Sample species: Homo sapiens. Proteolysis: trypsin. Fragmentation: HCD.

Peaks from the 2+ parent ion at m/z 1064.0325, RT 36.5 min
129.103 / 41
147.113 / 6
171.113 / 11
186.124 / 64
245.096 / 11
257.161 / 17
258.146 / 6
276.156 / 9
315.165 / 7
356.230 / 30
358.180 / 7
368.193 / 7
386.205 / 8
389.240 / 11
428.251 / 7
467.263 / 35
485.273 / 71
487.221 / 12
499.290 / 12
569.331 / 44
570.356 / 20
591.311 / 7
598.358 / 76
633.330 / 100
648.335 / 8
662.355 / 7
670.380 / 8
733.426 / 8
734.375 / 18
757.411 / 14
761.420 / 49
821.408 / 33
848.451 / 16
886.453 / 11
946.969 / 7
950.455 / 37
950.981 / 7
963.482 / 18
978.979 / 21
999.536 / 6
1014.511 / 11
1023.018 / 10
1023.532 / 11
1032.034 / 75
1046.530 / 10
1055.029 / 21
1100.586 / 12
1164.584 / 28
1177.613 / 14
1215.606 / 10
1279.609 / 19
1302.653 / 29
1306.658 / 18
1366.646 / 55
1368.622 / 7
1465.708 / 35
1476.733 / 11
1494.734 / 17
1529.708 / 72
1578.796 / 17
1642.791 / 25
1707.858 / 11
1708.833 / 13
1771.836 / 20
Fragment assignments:
y1 +K: 147.11
y2 +E: 276.16
y3 +L: 389.24
y5 +PM[Oxidation]: 633.33
y6 +T: 734.38
y7 +S: 821.41
y8 +E: 950.46
y10 +TL: 1164.58
y11 +D: 1279.61
y12 +S: 1366.65
y13 +Y: 1529.71
y14 +I: 1642.79
y15 +E: 1771.84
y17^2+ +GK: 978.98
b2 +VA: 171.11
b4 +GK: 356.23
b5 +E: 485.27
b6 +I: 598.36
b7 +Y: 761.42
b8 +S: 848.45
b9 +D: 963.48
b11 +TL: 1177.61
b12 +E: 1306.66
b14 +ST: 1494.73
y1-H2O: 129.10
y2-H2O: 258.15
y5-CH4SO: 569.33
y6-CH4SO: 670.38
y7-CH4SO: 757.41
y8-CH4SO: 886.45
y9-CH4SO: 999.54
y10-CH4SO: 1100.59
y11-CH4SO: 1215.61
y12-CH4SO: 1302.65
y13-CH4SO: 1465.71
y14-CH4SO: 1578.80
b5-H2O: 467.26
b14-H2O: 1476.73
a7: 733.43
precursor-CH4SO^2+: 1032.03
precursor-H2O^2+: 1055.03
internal GK: 186.12
internal PM[Oxidation]: 245.10
internal AGK: 257.16
internal GKE: 315.17
internal PM[Oxidation]L: 358.18
internal AGKE: 386.21
internal GKEI: 428.25
internal PM[Oxidation]LE: 487.22
Peptide call: VAGKEIYSDTLESTPM[Oxidation]LEK
Conf.: 99%
Modified residues: oxidation on M16; Chemical formula: C92H151N21O34S; Calculated monoisotopic mass: 2126.0453 Da; Precursor error: +2.4 ppm; Share of listed intensity explained: 90%; Bonds covered: 14 of 18; Source protein: Inositol polyphosphate-5-phosphatase A (INPP5A, Q14642); Protein positions: 130-148; Taxon: Homo sapiens; Residues whose order the peaks leave open: V1-A2, G3-K4, T10-L11, P15-M16